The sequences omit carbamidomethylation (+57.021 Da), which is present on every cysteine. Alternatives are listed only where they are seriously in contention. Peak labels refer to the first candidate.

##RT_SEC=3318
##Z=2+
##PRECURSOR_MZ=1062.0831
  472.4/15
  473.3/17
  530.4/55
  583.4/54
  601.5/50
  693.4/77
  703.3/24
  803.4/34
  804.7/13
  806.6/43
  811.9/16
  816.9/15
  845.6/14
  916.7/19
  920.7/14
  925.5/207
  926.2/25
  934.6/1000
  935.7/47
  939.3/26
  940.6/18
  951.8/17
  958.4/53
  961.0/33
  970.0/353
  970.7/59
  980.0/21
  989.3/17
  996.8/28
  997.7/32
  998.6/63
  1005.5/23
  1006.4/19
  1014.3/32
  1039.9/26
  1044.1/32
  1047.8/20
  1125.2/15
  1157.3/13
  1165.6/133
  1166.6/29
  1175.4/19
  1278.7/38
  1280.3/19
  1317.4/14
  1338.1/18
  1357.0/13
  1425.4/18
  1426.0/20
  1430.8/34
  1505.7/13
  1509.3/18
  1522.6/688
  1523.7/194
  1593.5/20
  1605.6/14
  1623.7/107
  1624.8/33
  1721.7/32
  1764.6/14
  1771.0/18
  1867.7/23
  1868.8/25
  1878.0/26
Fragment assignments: 934.6 = y16++, 1522.6 = y13+, 970.0 = y17++, 925.5 = y16-H2O++, 1523.7 = y13+ isotope, 1165.6 = y10+, 1623.7 = y14+, 693.4 = y6+, 530.4 = y5+, 958.4 = b9+, 601.5 = b6+, 806.6 = y7+, 1278.7 = y11+, 1430.8 = b13+, 1624.8 = y14+ isotope, 1166.6 = y10+ isotope, 1878.0 = b17+, 1005.5 = y18++, 473.3 = y4+
Possible identities: {"LAAPFTPFITEEIYGNLVK": "99%"}
Theoretical neutral mass: 2122.1350 Da; Mass error: +7.8 ppm; Intensity explained: 75%; Bond coverage: 12 of 18; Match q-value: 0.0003; Protein: Isoleucine--tRNA ligase (ileS, A0A136WBT4); Residues: 753-771; Species: Anaerotignum neopropionicum

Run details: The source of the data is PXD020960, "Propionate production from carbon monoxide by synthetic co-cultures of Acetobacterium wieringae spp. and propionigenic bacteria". The study's record names Acetobacterium wieringae and Anaerotignum neopropionicum DSM 3847. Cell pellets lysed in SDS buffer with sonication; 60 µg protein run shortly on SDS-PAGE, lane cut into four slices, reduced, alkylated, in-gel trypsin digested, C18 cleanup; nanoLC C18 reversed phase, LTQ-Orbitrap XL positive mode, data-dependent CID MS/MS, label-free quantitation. Sample conditions: strain: Acetobacterium wieringae strain JM + Anaerotignum neopropionicum DSM 3847; material: cell pellet; treatment: carbon monoxide with 20 mM acetate; medium: basal medium with 1 mM formate, 0.1 g/L yeast extract, 20 mM acetate, CO/N2/CO2 (50:30:20) headspace; time: day 4; extract: SDS lysate, in-gel trypsin digest; fraction: gel slice 1. The digesting enzyme was trypsin. Fragmentation type: CID. Fragment masses are of low resolution, good to about 0.5 m/z.